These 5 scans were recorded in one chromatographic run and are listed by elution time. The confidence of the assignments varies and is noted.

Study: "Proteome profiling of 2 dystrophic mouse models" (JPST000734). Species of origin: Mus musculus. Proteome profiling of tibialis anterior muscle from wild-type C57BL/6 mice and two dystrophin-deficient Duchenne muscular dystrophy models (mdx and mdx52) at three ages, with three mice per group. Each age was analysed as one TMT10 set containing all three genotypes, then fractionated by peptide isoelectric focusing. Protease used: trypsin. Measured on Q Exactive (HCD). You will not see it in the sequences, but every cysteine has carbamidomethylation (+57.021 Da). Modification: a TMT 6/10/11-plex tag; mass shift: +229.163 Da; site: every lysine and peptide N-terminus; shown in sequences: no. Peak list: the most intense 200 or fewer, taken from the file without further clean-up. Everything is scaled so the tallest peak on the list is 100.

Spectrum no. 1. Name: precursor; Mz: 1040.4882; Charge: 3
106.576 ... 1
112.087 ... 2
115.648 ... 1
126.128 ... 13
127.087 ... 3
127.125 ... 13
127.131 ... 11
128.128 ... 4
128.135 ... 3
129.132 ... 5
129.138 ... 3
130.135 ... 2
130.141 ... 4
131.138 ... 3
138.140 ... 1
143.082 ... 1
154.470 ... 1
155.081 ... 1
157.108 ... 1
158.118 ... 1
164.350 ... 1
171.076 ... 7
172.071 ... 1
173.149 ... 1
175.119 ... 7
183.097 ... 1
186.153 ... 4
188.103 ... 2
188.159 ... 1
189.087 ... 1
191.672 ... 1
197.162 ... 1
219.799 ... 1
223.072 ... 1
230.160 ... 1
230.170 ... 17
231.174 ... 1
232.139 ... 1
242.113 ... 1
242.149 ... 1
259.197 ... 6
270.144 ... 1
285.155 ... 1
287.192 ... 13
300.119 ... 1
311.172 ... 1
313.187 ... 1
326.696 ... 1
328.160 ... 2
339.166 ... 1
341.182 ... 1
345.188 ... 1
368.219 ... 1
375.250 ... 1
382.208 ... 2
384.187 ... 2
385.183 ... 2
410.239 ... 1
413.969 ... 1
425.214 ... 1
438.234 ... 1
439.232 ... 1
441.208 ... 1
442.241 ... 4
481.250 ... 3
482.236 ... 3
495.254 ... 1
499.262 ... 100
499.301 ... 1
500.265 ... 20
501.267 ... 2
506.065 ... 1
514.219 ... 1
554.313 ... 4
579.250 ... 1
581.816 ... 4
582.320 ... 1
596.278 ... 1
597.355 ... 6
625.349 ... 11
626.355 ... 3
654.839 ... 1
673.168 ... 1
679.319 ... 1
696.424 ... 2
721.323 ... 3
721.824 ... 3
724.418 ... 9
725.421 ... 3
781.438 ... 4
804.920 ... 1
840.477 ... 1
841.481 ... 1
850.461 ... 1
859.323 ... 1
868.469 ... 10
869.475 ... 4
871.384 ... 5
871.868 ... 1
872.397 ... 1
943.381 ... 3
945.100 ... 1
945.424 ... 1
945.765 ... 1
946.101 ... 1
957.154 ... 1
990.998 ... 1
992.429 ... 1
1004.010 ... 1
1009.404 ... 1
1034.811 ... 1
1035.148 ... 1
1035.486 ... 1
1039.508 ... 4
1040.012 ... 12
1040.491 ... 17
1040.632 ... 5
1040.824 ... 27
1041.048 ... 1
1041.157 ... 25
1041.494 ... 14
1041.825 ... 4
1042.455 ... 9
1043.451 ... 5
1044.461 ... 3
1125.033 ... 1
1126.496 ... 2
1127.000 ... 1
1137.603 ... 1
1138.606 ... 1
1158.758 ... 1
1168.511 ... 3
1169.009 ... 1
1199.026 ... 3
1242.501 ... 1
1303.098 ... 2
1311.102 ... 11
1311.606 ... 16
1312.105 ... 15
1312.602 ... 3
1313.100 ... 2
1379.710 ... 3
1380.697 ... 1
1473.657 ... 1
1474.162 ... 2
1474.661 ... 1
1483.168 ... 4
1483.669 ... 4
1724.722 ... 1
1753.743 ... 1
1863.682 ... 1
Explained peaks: 112.087 R-NH3 immonium, 126.128 tag reporter, 127.087 internal GP-CO, 127.125 tag reporter, 127.131 tag reporter, 128.128 tag reporter, 128.135 tag reporter, 129.132 tag reporter, 129.138 tag reporter, 130.135 tag reporter, 130.141 tag reporter, 131.138 tag reporter, 143.082 internal P[Oxidation]G-CO, 155.081 internal GP, 157.108 y1-H2O+, 171.076 internal P[Oxidation]G, 172.071 internal NG, 175.119 y1+, 230.170 cleaved tag, 231.174 cleaved tag isotope, 232.139 y2+, 242.113 internal P[Oxidation]GA, 259.197 a1+, 270.144 internal P[Oxidation]GV, 285.155 internal GAVG, 287.192 b1+, 300.119 internal P[Oxidation]GE, 328.160 y3-NH3+, 339.166 internal PP[Oxidation]GA, 341.182 internal P[Oxidation]GAV, 345.188 y3+, 384.187 internal P[Oxidation]GVN, 425.214 y4-NH3+, 438.234 internal PP[Oxidation]GAV, 441.208 internal P[Oxidation]GVNG, 442.241 y4+, 482.236 y5-NH3+, 495.254 internal PP[Oxidation]GAVG, 499.262 y5+, 500.265 y5+ isotope, 501.267 y5+ 2nd isotope, 554.313 b4+, 579.250 y12++, 596.278 y6-H2O+, 597.355 a5+, 625.349 b5+, 626.355 b5+ isotope, 696.424 a6+, 721.323 y15++, 721.824 y15++ isotope, 724.418 b6+, 725.421 b6+ isotope, 781.438 b7+, 840.477 a8+, 841.481 a8+ isotope, 850.461 b8-H2O+, 868.469 b8+, 869.475 b8+ isotope, 871.384 y9+, 945.100 y31+++, 1034.811 p-NH3+++, 1035.148 p-NH3+++ isotope, 1035.486 p-NH3+++ 2nd isotope, 1040.491 p+++, 1040.824 p+++ isotope, 1041.157 p+++ 2nd isotope, 1041.494 p+++ 3rd isotope, 1042.455 y11+, 1043.451 y11+ isotope, 1044.461 y11+ 2nd isotope, 1125.033 b23++, 1126.496 y24++, 1127.000 y24++ isotope, 1137.603 b11+, 1138.606 b11+ isotope, 1311.102 b27++, 1311.606 b27++ isotope, 1312.105 b27++ 2nd isotope, 1312.602 b27++ 3rd isotope, 1379.710 b14+
First choice: GPP[Oxidation]GAVGSP[Oxidation]GVNGAP[Oxidation]GEAGRDGNP[Oxidation]GSDGPP[Oxidation]GR [0.35]; else something else [0.65]
Observed mass: 3118.443 Da

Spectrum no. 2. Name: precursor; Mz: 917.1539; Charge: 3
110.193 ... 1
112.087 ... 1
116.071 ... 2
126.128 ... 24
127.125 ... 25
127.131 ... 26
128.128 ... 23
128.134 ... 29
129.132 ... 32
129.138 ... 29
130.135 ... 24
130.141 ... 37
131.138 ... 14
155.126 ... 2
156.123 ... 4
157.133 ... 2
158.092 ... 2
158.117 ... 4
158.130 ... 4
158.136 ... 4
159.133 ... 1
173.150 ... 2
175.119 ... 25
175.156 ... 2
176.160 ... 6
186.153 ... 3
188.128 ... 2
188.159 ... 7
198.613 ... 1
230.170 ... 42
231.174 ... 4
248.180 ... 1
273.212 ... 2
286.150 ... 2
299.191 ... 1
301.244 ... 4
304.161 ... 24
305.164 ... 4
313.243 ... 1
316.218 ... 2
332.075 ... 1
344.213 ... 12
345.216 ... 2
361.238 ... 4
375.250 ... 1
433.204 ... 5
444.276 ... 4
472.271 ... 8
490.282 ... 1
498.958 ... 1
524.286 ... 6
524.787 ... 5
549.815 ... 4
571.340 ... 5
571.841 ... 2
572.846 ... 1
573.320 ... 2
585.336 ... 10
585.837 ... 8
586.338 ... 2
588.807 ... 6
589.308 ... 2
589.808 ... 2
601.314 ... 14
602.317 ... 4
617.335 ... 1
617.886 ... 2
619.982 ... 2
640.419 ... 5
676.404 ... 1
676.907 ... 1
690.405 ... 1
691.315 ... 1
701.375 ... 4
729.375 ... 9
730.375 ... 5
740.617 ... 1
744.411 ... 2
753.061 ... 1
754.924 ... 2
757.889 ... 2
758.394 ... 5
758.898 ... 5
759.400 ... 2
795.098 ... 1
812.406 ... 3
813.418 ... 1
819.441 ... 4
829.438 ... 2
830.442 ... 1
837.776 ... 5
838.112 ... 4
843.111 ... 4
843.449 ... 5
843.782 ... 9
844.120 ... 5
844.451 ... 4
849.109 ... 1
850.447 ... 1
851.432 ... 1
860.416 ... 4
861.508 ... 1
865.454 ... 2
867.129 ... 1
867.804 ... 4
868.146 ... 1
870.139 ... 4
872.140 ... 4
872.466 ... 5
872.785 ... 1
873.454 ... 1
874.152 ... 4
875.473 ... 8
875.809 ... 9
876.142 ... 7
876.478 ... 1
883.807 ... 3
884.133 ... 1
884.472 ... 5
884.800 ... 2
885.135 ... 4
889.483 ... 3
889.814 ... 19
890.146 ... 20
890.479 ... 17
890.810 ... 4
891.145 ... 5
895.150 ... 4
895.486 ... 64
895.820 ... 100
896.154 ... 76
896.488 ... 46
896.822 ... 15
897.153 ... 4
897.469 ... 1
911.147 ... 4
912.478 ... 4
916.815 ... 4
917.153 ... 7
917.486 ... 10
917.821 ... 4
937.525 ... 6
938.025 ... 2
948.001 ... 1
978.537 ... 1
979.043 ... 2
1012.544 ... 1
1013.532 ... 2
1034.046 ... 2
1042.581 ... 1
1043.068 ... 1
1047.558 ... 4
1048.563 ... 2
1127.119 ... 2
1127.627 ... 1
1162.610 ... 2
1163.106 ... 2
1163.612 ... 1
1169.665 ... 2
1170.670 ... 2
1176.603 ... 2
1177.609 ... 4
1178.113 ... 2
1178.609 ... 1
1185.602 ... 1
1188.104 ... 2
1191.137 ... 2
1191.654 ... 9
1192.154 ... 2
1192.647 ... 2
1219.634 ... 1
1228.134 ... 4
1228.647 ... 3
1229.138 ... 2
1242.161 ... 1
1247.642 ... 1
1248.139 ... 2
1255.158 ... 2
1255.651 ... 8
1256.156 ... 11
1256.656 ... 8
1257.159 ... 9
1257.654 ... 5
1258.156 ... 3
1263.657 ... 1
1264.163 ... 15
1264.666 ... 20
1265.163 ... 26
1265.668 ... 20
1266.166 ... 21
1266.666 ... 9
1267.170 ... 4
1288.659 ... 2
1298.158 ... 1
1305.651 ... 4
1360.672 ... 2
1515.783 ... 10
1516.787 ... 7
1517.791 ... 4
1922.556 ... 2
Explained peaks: 112.087 R-NH3 immonium, 126.128 tag reporter, 127.125 tag reporter, 127.131 tag reporter, 128.128 tag reporter, 128.134 tag reporter, 129.132 tag reporter, 129.138 tag reporter, 130.135 tag reporter, 130.141 tag reporter, 131.138 tag reporter, 158.092 y1-NH3+, 175.119 y1+, 230.170 cleaved tag, 231.174 cleaved tag isotope, 286.150 y2-H2O+, 304.161 y2+, 305.164 y2+ isotope, 316.218 a1+, 344.213 b1+, 345.216 b1+ isotope, 433.204 y3+, 444.276 a2+, 472.271 b2+, 524.286 y6++, 524.787 y6++ isotope, 573.320 a3+, 588.807 y7++, 589.308 y7++ isotope, 589.808 y7++ 2nd isotope, 601.314 b3+, 602.317 b3+ isotope, 617.335 b6++, 701.375 a4+, 729.375 b4+, 730.375 b4+ isotope, 744.411 internal EEKQ, 758.394 y10++, 758.898 y10++ isotope, 759.400 y10++ 2nd isotope, 812.406 b5-CH4SO+, 895.486 p-CH4SO+++, 895.820 p-CH4SO+++ isotope, 896.154 p-CH4SO+++ 2nd isotope, 896.488 p-CH4SO+++ 3rd isotope, 911.147 p-NH3+++, 916.815 p+++, 917.153 p+++ isotope, 917.486 p+++ 2nd isotope, 917.821 p+++ 3rd isotope, 1047.558 y6+, 1048.563 y6+ isotope, 1169.665 b6-CH4SO+, 1170.670 b6-CH4SO+ isotope, 1176.603 y7+, 1177.609 y7+ isotope, 1178.609 y7+ 2nd isotope, 1305.651 y8+, 1515.783 y10+, 1516.787 y10+ isotope, 1517.791 y10+ 2nd isotope
First choice: NQEQM[Oxidation]KPLEEKQEEER picked at isotope +1 [0.99]
Molecular formula: C107[13C]12H197N28[15N]3O40S | Theoretical neutral mass: 2747.4368 Da | Source protein: 26S proteasome regulatory subunit 4 (Psmc1, P62192) | Observed mass: 2748.440 Da (M+1 peak) | Residues the ladder does not order: M5-K6, P7-L8, K11-E13

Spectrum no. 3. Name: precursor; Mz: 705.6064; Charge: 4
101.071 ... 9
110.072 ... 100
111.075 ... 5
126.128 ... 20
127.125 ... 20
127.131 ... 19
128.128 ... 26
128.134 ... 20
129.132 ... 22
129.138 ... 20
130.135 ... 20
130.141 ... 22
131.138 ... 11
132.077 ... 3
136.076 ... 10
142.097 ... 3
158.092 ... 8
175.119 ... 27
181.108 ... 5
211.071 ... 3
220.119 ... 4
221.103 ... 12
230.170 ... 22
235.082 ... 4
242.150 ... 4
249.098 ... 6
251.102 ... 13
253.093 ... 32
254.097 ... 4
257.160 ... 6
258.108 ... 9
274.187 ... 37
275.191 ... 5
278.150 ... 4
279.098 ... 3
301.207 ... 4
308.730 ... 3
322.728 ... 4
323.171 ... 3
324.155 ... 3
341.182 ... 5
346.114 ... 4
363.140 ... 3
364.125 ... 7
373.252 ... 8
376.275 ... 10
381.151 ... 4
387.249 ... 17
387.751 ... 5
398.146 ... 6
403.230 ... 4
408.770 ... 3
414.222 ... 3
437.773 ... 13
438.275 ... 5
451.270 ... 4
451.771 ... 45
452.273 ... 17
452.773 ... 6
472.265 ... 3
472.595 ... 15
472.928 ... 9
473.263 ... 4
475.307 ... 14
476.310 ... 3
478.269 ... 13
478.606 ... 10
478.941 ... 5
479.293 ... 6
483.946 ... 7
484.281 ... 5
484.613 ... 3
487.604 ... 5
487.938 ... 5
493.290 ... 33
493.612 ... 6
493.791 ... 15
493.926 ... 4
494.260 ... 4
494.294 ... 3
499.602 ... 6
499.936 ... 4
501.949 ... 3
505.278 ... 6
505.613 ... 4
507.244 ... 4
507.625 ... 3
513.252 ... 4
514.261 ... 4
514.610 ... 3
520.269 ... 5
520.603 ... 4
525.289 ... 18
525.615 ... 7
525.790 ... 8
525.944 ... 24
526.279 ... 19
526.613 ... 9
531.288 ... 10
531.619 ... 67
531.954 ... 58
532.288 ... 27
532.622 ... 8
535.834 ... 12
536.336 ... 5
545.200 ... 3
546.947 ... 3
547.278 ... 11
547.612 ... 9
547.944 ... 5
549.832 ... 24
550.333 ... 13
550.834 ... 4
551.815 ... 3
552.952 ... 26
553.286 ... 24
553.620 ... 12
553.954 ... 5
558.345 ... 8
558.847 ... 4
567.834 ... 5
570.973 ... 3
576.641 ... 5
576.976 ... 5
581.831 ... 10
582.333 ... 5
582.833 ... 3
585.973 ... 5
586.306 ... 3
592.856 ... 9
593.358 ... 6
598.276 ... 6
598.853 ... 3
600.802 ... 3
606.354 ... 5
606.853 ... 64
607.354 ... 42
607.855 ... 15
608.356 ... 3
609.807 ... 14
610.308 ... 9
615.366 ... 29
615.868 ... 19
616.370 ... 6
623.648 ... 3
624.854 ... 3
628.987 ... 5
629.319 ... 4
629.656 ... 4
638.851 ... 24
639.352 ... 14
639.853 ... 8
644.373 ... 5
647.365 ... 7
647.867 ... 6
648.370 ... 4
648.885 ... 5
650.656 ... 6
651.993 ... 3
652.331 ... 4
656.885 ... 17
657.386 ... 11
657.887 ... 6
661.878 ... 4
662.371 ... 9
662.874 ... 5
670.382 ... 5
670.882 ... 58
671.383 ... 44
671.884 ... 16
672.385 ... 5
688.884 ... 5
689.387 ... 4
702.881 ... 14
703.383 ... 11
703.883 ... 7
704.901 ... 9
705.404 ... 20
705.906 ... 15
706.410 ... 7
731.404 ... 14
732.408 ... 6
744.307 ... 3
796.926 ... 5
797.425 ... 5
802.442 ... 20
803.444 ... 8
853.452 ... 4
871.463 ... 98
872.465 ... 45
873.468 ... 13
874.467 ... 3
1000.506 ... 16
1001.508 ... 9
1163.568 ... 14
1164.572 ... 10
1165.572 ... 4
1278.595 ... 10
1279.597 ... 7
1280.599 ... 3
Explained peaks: 101.071 Q immonium, 110.072 H immonium, 111.075 H immonium isotope, 126.128 tag reporter, 127.125 tag reporter, 127.131 tag reporter, 128.128 tag reporter, 128.134 tag reporter, 129.132 tag reporter, 129.138 tag reporter, 130.135 tag reporter, 130.141 tag reporter, 131.138 tag reporter, 136.076 Y immonium, 158.092 y1-NH3+, 175.119 y1+, 230.170 cleaved tag, 242.150 internal LQ, 251.102 internal DY-CO, 253.093 internal HD, 254.097 internal HD isotope, 257.160 y2-NH3+, 258.108 internal QE, 274.187 y2+, 275.191 y2+ isotope, 279.098 internal DY, 322.728 b2++, 341.182 internal S[Dehydrated]ASL, 381.151 internal QHD, 387.249 b3++, 387.751 b3++ isotope, 403.230 y3+, 451.771 b4++, 452.273 b4++ isotope, 452.773 b4++ 2nd isotope, 514.610 b9+++, 525.289 b5++, 525.790 b5++ isotope, 531.288 y4+, 545.200 internal HDYE, 552.952 b10+++, 553.286 b10+++ isotope, 553.620 b10+++ 2nd isotope, 553.954 b10+++ 3rd isotope, 581.831 b6++, 582.333 b6++ isotope, 582.833 b6++ 2nd isotope, 638.851 b7++, 639.352 b7++ isotope, 639.853 b7++ 2nd isotope, 644.373 y5+, 702.881 b8++, 703.383 b8++ isotope, 703.883 b8++ 2nd isotope, 731.404 y6+, 732.408 y6+ isotope, 802.442 y7+, 803.444 y7+ isotope, 853.452 y8-H2O+, 871.463 y8+, 872.465 y8+ isotope, 873.468 y8+ 2nd isotope, 874.467 y8+ 3rd isotope, 1000.506 y9+, 1001.508 y9+ isotope, 1163.568 y10+, 1164.572 y10+ isotope, 1165.572 y10+ 2nd isotope, 1278.595 y11+, 1279.597 y11+ isotope, 1280.599 y11+ 2nd isotope
First choice: GKEEM[Oxidation]LNQHDYES[Dehydrated]ASLQEVR [0.90]
Molecular formula: C114[13C]8H193N31[15N]2O41S | Theoretical neutral mass: 2818.3962 Da | Source protein: Alpha-actinin-3 (Actn3, O88990) | Observed mass: 2818.396 Da | Residues the ladder does not order: G1-K2

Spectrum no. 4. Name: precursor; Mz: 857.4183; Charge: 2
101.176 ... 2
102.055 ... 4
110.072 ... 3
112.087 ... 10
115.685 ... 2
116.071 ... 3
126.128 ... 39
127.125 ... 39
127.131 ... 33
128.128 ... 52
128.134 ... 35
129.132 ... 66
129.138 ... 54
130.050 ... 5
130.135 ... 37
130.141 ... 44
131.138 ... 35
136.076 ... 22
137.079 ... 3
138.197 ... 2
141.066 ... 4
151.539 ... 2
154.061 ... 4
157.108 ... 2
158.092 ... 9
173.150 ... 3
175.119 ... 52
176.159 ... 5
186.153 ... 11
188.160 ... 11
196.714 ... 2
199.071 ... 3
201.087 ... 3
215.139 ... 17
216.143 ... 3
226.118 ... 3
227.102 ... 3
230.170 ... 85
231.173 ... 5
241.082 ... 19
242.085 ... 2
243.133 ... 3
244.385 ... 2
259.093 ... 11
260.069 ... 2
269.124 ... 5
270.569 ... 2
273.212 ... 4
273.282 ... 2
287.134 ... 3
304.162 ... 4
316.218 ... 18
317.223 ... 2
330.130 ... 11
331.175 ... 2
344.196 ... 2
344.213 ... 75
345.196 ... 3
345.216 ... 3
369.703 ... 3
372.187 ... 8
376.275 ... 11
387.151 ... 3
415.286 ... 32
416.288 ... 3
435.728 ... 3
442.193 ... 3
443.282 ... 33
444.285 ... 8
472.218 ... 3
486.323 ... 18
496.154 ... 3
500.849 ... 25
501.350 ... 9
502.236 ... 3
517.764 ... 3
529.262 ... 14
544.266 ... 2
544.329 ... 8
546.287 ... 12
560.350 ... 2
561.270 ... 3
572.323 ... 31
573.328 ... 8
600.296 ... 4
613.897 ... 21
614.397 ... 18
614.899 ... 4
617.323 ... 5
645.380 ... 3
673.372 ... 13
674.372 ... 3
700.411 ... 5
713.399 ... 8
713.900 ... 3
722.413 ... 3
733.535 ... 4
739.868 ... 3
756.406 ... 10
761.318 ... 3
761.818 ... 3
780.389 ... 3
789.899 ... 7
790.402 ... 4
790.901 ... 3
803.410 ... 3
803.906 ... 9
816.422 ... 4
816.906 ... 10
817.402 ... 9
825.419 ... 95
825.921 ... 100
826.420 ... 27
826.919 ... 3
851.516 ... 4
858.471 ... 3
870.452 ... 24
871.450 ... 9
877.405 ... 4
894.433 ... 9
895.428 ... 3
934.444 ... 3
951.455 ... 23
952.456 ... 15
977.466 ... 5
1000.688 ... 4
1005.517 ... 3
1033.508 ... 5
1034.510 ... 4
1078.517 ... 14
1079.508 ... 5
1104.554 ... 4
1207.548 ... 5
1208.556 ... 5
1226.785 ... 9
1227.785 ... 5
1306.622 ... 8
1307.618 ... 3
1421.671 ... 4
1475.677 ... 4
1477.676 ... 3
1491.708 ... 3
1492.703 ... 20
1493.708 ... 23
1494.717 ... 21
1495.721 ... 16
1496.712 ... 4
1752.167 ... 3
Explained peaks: -
First choice: no reliable match
Observed mass: 1712.822 Da

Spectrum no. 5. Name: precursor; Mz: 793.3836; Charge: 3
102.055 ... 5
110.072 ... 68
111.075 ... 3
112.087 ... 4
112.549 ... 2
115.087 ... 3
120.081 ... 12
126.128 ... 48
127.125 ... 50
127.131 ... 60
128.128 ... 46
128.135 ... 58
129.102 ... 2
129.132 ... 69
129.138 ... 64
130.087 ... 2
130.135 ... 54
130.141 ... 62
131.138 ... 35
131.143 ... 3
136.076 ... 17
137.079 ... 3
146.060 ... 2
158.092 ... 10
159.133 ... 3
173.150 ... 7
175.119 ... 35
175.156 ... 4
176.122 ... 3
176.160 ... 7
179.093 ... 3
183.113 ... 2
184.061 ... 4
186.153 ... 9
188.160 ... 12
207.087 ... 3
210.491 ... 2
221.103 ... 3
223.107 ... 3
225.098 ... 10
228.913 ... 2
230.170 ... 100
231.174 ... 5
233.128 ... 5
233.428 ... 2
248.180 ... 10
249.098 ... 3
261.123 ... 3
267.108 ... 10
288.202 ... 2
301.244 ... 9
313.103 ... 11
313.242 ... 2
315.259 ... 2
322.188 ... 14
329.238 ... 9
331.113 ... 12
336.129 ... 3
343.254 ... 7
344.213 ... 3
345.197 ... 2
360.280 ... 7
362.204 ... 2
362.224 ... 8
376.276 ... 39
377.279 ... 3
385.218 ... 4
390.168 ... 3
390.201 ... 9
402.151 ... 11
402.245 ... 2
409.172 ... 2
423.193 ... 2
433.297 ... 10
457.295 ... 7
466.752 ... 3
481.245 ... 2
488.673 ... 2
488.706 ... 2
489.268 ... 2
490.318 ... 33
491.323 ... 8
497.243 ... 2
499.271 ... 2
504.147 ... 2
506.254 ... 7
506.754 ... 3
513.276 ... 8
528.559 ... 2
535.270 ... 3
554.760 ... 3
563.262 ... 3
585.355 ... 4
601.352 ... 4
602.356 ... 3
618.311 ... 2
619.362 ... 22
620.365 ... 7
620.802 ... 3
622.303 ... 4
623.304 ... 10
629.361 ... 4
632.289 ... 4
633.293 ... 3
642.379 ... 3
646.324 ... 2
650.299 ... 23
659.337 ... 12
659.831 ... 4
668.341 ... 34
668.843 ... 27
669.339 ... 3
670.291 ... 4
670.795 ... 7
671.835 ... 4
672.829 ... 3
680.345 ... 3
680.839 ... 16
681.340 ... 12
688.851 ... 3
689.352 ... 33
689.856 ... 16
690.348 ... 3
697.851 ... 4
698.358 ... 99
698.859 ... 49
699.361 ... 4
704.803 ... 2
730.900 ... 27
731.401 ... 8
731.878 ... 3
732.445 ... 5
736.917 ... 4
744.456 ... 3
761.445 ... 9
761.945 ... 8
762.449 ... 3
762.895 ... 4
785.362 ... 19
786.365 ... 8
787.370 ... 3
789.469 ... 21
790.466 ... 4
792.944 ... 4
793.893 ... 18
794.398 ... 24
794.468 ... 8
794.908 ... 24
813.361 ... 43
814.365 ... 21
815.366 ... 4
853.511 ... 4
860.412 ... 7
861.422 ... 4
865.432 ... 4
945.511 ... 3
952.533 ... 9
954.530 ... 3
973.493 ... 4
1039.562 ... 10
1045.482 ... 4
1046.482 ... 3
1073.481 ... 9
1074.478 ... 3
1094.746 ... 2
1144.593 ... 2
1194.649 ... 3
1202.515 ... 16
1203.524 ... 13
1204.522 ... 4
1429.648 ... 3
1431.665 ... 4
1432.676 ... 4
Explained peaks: 102.055 E immonium, 110.072 H immonium, 111.075 H immonium isotope, 126.128 tag reporter, 127.125 tag reporter, 127.131 tag reporter, 128.128 tag reporter, 128.135 tag reporter, 129.132 tag reporter, 129.138 tag reporter, 130.135 tag reporter, 130.141 tag reporter, 131.138 tag reporter, 131.143 tag reporter, 136.076 Y immonium, 137.079 Y immonium isotope, 230.170 cleaved tag, 231.174 cleaved tag isotope, 345.197 b1+, 376.276 y1+, 377.279 y1+ isotope, 390.168 internal PYE, 433.297 y2+, 490.318 y3+, 491.323 y3+ isotope, 535.270 a2+, 563.262 b2+, 601.352 y4-H2O+, 602.356 y4-H2O+ isotope, 619.362 y4+, 620.365 y4+ isotope, 622.303 a3+, 632.289 b3-H2O+, 633.293 b3-H2O+ isotope, 650.299 b3+, 670.291 b8++, 704.803 b9-H2O++, 732.445 y5+, 785.362 a4+, 786.365 a4+ isotope, 787.370 a4+ 2nd isotope, 789.469 y6+, 790.466 y6+ isotope, 813.361 b4+, 814.365 b4+ isotope, 815.366 b4+ 2nd isotope, 952.533 y7+, 1039.562 y8+, 1045.482 a6+, 1046.482 a6+ isotope, 1073.481 b6+, 1074.478 b6+ isotope, 1202.515 b7+, 1203.524 b7+ isotope, 1204.522 b7+ 2nd isotope
First choice: DW[Dioxidation]SYPYEHSYGLEGGK [0.85]; else something else [0.15]
Molecular formula: C103[13C]8H154N22[15N]2O34 | Theoretical neutral mass: 2377.1268 Da | Source protein: Atlastin-2 (Atl2, Q6PA06) | Observed mass: 2377.129 Da | Residues the ladder does not order: P5-Y6